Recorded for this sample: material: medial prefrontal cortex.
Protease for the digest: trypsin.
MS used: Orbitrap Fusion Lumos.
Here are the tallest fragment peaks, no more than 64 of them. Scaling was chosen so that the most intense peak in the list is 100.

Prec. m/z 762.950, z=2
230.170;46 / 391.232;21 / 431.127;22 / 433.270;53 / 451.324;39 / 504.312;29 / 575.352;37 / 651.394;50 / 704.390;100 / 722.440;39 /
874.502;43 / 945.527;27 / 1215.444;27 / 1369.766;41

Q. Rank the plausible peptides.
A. [+304.2071]-QAAEVAAEK[+304.2071]
How sure: 99%
Alternatives: -

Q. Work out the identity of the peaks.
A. 433.270: b1, 451.324: y1, 504.312: b2, 575.352: b3, 651.394: y3, 704.390: b4, 722.440: y4, 874.502: b6, 945.527: b7